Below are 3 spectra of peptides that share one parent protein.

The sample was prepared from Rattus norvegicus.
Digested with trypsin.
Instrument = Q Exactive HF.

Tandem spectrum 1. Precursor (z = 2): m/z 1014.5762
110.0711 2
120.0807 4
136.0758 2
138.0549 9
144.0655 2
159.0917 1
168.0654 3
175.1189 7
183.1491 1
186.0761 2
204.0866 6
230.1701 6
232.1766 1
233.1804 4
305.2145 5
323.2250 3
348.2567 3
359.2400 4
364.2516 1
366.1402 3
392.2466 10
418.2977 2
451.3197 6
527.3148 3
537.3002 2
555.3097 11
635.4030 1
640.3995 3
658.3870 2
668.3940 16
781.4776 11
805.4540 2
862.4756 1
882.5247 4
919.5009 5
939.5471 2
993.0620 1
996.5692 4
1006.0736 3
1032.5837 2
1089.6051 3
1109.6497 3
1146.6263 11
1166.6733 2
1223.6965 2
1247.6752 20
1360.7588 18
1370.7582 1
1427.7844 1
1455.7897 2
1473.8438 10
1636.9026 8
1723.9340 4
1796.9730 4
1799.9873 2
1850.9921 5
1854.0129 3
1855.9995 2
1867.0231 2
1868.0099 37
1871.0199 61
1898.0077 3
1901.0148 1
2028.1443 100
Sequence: (+304.21)-SYIITGGLGGFGLELAR
Chance of being right: 99%
Fragment matches: 120.08 imm. F | 136.08 imm. Y | 175.12 y1 | 305.21 tag ion | 359.24 y3 | 364.25 a1 | 392.25 b1 | 527.31 a2 | 537.30 b2-18 | 555.31 b2 | 640.40 a3 | 658.39 y6 | 668.39 b3 | 781.48 b4 | 805.45 y7 | 862.48 y8 | 882.52 b5 | 919.50 y9 | 939.55 b6 | 996.57 b7 | 1032.58 y10 | 1089.61 y11 | 1109.65 b8 | 1146.63 y12 | 1166.67 b9 | 1223.70 b10 | 1247.68 y13 | 1360.76 y14 | 1370.76 b11 | 1427.78 b12 | 1473.84 y15 | 1636.90 y16 | 2028.14 parent

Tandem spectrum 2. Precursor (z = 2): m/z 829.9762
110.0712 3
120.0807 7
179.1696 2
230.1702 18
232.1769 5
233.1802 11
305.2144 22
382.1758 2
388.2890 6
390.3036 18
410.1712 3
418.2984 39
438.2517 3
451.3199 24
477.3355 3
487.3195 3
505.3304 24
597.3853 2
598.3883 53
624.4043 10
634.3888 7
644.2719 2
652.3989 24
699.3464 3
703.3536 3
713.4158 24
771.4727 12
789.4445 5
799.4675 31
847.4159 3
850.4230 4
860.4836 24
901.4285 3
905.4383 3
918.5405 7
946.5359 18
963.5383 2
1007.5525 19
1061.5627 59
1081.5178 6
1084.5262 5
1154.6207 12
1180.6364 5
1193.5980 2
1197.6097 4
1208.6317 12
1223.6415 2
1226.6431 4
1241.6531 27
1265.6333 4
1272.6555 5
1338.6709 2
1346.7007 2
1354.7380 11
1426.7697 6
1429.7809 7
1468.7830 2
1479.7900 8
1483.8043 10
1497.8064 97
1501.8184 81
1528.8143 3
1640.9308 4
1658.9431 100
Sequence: (+304.21)-LSFFFDFK(+304.21)
Chance of being right: 99%
Fragment matches: 120.08 imm. F | 305.21 tag ion | 382.18 internal SFF | 390.30 a1 | 410.17 internal FFD | 418.30 b1 | 451.32 y1 | 477.34 a2 | 487.32 b2-18 | 505.33 b2 | 598.39 y2 | 624.40 a3 | 634.39 b3-18 | 652.40 b3 | 713.42 y3 | 771.47 a4 | 799.47 b4 | 860.48 y4 | 918.54 a5 | 946.54 b5 | 1007.55 y5 | 1061.56 b6 | 1154.62 y6 | 1180.64 a7 | 1208.63 b7 | 1223.64 y7-18 | 1241.65 y7 | 1658.94 parent

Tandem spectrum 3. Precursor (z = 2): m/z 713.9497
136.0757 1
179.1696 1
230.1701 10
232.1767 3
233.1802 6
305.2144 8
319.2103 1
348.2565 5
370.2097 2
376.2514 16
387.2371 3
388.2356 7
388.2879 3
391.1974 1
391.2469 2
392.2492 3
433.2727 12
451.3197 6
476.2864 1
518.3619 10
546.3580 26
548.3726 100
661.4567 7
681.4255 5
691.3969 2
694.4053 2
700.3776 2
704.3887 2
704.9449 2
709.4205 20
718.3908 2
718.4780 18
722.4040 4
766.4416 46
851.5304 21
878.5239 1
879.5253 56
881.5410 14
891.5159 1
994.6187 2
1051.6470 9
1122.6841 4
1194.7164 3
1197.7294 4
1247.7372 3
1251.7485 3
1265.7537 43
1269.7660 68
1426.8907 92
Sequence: (+304.21)-AGLYGLPK(+304.21)
Chance of being right: 99%
Fragment matches: 136.08 imm. Y | 305.21 tag ion | 348.26 a1 | 376.25 b1 | 391.20 internal GLYG | 433.27 b2 | 451.32 y1 | 518.36 a3 | 546.36 b3 | 548.37 y2 | 661.46 y3 | 681.43 a4 | 704.94 parent-18^2+ | 709.42 b4 | 718.48 y4 | 766.44 b5 | 851.53 a6 | 879.53 b6 | 881.54 y5 | 994.62 y6 | 1051.65 y7 | 1426.89 parent

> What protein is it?
Fatty acid synthase (Fasn, P12785).